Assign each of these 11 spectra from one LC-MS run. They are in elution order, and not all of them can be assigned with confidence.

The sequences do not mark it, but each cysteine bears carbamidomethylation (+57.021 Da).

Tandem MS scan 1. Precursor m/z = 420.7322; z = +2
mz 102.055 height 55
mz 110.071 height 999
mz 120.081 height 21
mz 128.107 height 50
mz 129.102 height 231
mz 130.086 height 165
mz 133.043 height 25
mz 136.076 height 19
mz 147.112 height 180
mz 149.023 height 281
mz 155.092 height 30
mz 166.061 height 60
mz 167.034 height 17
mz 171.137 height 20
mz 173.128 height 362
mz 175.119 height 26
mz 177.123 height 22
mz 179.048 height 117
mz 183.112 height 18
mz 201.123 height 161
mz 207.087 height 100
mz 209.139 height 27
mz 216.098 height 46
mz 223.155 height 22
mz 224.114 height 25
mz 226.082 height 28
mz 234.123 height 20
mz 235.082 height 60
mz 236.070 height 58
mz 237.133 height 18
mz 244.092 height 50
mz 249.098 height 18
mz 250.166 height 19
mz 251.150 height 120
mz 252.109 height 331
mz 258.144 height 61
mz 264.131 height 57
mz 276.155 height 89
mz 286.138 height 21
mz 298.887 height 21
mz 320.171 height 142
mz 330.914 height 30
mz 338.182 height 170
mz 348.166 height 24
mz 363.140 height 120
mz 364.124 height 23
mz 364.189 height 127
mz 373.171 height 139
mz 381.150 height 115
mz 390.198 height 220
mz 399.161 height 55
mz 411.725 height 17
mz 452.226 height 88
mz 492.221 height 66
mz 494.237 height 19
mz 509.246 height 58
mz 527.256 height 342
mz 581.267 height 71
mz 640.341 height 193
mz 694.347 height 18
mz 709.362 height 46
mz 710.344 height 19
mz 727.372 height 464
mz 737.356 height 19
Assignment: ISIHNEK
Estimated confidence: good, 95%
Mods: none; Chemical formula: C36H61N11O12; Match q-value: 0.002; Species: Brugia malayi; Residues whose order the peaks leave open: none
Peak annotations: y1 = 147.112, y2 = 276.155, y3 = 390.198, y4 = 527.256, y4++ = 264.131, y5 = 640.341, y6 = 727.372, y6++ = 364.189, b2 = 201.123, b6 = 694.347, y1-H2O = 129.102, y1-NH3 = 130.086, y2-H2O = 258.144, y3-NH3 = 373.171, y4-H2O = 509.246, y6-H2O = 709.362, y6-NH3 = 710.344, b2-H2O = 183.112, a2 = 173.128, parent-H2O++ = 411.725, int(NE-CO) = 216.098, int(IH-CO) = 223.155, int(HN-CO) = 224.114, int(NE-H2O) = 226.082, int(NE) = 244.092, int(IH) = 251.150, int(HN) = 252.109, int(SIH-H2O) = 320.171, int(SIH) = 338.182, int(HNE-H2O) = 363.140, int(HNE) = 381.150, int(SIHN) = 452.226, int(IHNE) = 494.237, imm. E = 102.055, imm. H = 110.071

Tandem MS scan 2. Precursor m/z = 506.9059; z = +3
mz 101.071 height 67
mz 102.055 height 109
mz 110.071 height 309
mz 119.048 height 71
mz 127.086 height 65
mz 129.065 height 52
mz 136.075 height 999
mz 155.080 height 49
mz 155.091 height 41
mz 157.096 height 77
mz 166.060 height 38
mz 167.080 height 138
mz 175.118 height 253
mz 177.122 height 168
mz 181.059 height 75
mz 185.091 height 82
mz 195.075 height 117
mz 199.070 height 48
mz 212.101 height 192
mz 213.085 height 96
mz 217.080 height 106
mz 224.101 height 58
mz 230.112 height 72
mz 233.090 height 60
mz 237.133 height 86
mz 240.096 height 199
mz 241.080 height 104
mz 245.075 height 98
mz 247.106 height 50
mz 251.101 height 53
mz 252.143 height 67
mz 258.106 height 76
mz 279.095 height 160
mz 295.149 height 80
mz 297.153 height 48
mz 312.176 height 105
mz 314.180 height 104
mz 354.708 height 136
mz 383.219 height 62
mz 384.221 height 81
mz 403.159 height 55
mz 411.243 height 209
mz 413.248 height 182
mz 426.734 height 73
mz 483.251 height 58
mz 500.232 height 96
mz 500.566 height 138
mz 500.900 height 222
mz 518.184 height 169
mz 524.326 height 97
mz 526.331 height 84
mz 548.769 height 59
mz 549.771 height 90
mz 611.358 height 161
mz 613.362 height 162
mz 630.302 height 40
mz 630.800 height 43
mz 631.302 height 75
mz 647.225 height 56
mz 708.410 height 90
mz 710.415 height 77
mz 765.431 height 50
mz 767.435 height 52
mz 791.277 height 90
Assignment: no reliable match

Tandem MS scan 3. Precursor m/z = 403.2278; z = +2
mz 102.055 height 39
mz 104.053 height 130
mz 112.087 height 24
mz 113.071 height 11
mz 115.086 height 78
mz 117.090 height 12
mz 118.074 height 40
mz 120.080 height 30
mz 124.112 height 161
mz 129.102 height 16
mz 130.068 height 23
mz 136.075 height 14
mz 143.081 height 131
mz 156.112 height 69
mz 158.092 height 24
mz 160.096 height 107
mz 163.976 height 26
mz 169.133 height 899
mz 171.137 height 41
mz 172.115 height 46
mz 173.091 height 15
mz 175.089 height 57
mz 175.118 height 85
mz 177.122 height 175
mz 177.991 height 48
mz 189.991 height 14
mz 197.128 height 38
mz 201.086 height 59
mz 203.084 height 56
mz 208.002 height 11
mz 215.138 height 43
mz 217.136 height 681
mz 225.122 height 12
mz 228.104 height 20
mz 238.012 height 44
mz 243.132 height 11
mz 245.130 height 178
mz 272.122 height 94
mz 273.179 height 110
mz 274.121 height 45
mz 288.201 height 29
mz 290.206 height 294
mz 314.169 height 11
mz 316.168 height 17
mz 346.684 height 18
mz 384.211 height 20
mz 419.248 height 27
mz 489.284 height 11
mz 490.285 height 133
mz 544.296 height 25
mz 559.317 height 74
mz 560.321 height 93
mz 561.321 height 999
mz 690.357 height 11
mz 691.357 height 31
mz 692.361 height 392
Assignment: no peptide assigned

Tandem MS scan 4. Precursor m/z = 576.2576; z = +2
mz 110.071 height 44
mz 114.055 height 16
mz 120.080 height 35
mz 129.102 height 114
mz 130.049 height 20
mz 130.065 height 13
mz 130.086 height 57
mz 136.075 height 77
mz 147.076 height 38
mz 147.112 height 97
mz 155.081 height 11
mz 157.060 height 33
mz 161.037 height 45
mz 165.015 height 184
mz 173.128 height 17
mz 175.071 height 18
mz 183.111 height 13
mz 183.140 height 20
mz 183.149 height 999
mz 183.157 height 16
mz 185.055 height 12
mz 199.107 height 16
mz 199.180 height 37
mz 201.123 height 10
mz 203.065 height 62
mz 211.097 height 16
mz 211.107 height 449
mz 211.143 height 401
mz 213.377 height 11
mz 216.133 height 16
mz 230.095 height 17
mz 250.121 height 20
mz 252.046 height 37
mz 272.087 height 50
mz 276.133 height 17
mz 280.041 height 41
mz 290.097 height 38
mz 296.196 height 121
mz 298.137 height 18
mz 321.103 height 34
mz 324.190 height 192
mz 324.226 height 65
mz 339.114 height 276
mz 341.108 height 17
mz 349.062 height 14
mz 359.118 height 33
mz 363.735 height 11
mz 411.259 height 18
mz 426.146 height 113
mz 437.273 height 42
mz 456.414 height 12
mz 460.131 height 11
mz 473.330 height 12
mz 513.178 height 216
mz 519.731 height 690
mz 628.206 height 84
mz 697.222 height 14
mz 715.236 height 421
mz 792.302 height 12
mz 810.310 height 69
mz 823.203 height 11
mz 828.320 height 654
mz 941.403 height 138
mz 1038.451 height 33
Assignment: unassigned

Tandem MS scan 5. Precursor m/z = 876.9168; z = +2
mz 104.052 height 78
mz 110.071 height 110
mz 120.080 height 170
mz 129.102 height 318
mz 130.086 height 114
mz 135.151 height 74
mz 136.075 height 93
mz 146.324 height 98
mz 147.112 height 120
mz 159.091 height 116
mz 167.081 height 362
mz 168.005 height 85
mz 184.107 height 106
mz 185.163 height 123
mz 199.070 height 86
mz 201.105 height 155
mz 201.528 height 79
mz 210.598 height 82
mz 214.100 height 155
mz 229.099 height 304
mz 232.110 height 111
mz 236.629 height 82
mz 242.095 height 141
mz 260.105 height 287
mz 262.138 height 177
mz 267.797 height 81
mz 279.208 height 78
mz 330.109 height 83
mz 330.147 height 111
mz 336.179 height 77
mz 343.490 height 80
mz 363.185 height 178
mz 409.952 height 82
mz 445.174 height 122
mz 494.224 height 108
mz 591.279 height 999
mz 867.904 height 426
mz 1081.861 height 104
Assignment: QMIESMELSIPMTDK
Estimated confidence: good, 90%
Mods: none; Chemical formula: C73H125N17O26S3; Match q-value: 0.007; Species: Brugia malayi; Residues whose order the peaks leave open: Q1-M2, I3-I10
Peak annotations: y1 = 147.112, y2 = 262.138, y3 = 363.185, y4 = 494.224, y5 = 591.279, b2 = 260.105, y1-H2O = 129.102, y1-NH3 = 130.086, b2-H2O = 242.095, a2 = 232.110, parent-H2O++ = 867.904, int(PM-CO) = 201.105, int(PM) = 229.099, int(PMT) = 330.147, int(PMTD) = 445.174, imm. M = 104.052

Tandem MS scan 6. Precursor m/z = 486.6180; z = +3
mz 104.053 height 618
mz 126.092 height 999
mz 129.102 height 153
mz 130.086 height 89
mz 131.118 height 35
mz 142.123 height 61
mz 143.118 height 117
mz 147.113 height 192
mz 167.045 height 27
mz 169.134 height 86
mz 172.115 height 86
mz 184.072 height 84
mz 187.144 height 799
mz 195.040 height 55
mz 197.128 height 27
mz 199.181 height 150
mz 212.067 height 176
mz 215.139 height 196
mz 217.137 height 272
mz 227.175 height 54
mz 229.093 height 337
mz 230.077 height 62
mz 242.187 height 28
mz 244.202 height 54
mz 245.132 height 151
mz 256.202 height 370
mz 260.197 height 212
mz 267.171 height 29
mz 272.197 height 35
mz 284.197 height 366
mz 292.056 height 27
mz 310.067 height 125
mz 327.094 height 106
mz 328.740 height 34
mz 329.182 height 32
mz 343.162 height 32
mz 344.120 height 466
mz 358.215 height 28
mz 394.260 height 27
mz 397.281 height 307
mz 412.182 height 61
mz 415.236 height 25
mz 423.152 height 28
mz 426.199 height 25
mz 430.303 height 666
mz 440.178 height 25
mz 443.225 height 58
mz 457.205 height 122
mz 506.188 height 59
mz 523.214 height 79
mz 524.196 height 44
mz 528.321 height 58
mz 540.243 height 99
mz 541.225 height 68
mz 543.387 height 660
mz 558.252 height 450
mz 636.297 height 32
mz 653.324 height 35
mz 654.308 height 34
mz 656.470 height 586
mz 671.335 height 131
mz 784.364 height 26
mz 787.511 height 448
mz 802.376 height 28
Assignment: unknown

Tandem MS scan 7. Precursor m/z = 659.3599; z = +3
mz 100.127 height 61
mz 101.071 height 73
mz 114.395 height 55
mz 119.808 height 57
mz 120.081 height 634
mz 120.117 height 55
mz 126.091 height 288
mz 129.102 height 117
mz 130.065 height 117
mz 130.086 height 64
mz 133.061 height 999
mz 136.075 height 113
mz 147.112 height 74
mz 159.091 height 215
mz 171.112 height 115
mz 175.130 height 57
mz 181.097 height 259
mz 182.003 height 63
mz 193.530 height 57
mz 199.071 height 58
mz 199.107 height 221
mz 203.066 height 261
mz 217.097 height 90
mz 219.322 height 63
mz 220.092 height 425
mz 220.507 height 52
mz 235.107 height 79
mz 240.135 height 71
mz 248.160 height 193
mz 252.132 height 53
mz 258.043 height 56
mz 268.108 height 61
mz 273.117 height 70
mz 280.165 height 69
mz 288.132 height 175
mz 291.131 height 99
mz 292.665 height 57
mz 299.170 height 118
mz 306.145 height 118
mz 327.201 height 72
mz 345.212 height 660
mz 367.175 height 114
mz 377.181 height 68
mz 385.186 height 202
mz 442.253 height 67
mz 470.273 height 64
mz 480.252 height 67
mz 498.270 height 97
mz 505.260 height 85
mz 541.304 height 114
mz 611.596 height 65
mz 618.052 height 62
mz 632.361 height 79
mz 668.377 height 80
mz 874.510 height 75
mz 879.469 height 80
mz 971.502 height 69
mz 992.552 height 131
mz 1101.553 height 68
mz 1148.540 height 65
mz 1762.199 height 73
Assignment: none found

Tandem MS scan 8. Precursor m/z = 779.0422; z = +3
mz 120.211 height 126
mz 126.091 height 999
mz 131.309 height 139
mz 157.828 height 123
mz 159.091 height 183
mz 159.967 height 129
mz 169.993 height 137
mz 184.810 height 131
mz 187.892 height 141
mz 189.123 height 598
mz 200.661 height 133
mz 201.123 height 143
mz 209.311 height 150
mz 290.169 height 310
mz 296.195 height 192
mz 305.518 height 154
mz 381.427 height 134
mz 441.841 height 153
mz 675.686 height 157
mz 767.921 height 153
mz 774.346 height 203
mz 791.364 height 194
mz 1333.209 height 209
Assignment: unknown

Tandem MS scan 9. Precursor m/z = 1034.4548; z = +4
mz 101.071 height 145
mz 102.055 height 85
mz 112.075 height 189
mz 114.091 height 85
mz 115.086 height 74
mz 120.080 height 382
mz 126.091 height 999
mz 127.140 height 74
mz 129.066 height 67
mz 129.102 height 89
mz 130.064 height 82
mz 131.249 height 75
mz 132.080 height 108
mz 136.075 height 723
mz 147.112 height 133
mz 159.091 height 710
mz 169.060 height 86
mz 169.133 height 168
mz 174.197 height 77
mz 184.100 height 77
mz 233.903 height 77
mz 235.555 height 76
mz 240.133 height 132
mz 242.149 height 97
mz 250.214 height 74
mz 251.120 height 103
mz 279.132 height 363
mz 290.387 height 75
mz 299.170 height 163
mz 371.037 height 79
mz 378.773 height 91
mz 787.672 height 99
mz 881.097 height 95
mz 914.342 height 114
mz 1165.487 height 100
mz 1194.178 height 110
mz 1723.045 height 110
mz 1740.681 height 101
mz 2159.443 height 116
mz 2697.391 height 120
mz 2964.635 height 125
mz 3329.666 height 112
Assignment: no reliable match

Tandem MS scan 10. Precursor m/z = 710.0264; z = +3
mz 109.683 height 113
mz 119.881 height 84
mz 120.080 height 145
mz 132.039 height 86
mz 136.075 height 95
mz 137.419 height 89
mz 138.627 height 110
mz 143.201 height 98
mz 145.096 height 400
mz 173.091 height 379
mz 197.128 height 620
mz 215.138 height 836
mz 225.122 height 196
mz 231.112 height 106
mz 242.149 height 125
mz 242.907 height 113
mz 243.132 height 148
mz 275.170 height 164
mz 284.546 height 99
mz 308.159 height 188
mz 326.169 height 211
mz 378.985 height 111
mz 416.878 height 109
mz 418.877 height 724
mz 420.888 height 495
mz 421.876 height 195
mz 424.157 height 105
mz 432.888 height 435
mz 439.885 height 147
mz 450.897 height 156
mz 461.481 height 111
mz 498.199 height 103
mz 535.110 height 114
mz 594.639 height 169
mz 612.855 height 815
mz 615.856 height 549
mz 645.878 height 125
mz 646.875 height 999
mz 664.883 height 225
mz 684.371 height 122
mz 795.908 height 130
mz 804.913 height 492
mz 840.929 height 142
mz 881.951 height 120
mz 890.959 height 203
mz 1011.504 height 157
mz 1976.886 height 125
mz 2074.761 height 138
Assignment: not identified

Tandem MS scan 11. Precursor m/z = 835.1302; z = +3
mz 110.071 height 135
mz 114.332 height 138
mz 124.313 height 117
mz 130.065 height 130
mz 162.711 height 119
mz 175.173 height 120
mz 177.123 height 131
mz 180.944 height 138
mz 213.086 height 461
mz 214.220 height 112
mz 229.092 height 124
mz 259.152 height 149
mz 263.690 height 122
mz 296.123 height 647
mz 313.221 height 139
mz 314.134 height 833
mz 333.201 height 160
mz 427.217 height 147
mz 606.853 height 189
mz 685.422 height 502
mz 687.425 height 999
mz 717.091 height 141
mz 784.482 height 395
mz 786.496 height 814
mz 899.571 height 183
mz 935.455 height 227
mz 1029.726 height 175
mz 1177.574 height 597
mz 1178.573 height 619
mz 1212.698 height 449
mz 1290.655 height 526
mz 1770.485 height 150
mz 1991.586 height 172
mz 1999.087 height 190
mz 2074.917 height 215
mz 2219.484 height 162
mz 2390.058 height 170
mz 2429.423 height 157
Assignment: no confident match

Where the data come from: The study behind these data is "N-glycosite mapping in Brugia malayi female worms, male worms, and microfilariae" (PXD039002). The sample was taken from Brugia malayi. Sample conditions: material: whole worms; time: adult female; treatment: PNGase F deglycosylation in 18O water; extract: total tryptic peptides (no enrichment). Proteins were proteolysed with trypsin. Run on Q Exactive, fragmented with HCD.